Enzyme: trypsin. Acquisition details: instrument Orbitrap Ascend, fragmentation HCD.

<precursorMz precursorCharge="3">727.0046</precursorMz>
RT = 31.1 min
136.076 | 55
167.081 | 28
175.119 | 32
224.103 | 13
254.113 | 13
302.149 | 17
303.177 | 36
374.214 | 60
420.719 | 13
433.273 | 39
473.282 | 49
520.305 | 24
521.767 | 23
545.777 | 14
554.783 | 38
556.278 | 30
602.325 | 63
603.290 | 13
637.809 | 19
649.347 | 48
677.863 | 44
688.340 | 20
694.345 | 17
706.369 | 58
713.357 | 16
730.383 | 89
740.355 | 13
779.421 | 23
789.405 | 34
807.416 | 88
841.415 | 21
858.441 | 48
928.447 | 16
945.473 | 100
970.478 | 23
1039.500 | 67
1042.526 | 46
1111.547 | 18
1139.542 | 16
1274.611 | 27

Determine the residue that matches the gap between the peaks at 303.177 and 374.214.
The difference is 71.037, which corresponds to alanine (A), residue mass 71.037.

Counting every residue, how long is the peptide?
Residue count: 17.

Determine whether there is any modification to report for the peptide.
Yes, it bears a TMTpro tag on the N-terminus and phosphorylation on S7.

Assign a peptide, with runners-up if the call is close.
#1 (tmtpro)-QSEGTYS(ph)PSQQEVAGAR (secure, 99%)

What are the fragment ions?
- 945.473: y9
- 730.383: y7
- 807.416: b5
- 1039.500: b7-H3PO4
- 602.325: y6
- 374.214: y4
- 706.369: b4
- 136.076: immonium Y
- 473.282: y5
- 858.441: y8
- 649.347: b3
- 1042.526: y10
- 433.273: b1
- 303.177: y3
- 789.405: b5-H2O
- 175.119: y1
- 556.278: y11-H3PO4 2+
- 1274.611: y12-H3PO4
- 520.305: b2
- 521.767: y10 2+
- 779.421: a5
- 970.478: b6
- 841.415: y8-NH3
- 637.809: y12-H3PO4 2+
- 1111.547: y11-H3PO4
- 694.345: precursor-H3PO4 3+
- 928.447: y9-NH3
- 713.357: y7-NH3
- 420.719: y8-H2O 2+

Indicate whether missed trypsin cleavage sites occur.
Missed cleavages: none.